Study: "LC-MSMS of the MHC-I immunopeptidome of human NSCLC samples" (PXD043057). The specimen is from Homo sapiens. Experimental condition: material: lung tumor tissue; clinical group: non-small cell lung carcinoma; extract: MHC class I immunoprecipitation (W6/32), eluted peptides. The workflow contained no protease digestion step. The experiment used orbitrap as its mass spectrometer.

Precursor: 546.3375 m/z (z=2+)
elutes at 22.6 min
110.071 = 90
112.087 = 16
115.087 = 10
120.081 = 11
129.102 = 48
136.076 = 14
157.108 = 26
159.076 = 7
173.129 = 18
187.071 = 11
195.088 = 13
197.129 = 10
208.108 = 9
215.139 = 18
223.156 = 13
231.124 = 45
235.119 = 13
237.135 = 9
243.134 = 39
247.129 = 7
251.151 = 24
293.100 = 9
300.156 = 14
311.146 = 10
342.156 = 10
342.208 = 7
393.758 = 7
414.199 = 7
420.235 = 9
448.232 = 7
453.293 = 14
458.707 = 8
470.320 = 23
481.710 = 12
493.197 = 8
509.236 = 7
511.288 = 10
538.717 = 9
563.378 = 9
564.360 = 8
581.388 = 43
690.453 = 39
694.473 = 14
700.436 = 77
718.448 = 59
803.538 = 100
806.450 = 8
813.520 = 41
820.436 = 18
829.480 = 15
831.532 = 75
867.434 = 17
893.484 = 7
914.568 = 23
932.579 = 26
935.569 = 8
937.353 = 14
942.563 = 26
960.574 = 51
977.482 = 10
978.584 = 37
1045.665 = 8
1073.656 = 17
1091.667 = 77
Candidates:
1) RPAKKHLEL - confident
Mods: none
Elemental formula: C49H86N16O12
Matched intensity: 56%
From protein: U3 small nucleolar RNA-associated protein 15 homolog (UTP15, Q8TED0)
Species: Homo sapiens
Measured neutral mass: 1090.660 Da
Order not fixed by the main ion series: P2-K4
Assignments:
* 511.288 = y4
* 935.569 = y8
* 453.293 = b4
* 581.388 = b5 +K
* 718.448 = b6 +H
* 831.532 = b7 +L
* 960.574 = b8 +E
* 243.134 = y2-18
* 237.135 = b2-17
* 563.378 = b5-18
* 564.360 = b5-17
* 700.436 = b6-18
* 813.520 = b7-18
* 942.563 = b8-18
* 690.453 = a6
* 803.538 = a7
* 932.579 = a8
* 1091.667 = parent
* 110.071 = H immonium
* 112.087 = R-17 immonium